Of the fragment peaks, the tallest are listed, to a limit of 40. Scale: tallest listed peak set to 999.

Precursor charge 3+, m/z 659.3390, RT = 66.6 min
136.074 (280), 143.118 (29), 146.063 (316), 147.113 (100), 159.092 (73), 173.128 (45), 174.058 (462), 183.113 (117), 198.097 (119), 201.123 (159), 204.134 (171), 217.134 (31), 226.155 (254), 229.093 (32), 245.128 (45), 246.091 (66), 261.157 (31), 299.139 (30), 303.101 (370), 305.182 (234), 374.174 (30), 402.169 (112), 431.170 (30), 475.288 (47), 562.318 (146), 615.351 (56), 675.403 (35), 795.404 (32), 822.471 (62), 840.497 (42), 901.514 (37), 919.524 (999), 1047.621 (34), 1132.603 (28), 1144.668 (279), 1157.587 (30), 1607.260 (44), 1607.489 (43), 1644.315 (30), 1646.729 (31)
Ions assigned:
mz,ion
146.063,a1
147.113,y1
174.058,b1
201.123,y4-NH3^2
204.134,y2
217.134,int(PF-CO)
226.155,int(PK)
229.093,int(NN)
245.128,int(PF)
246.091,int(MN)
303.101,b2
305.182,y3
374.174,a3
402.169,b3
431.170,int(AMNN)
475.288,y5
562.318,y6
615.351,int(PFLSGI)
675.403,y7
822.471,y8
901.514,y9-H2O
919.524,y9
1047.621,y10
1144.668,y11
Best hit: (ac)-MEVAMNNPKPFLSGITGK 0.99
Monoisotopic mass: 1974.9907 Da | Share of listed intensity explained: 80% | Cleavages seen: 13 of 17 | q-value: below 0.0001 | Organism: Schistosoma mansoni

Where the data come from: The sample was taken from Schistosoma mansoni. Protease used: trypsin.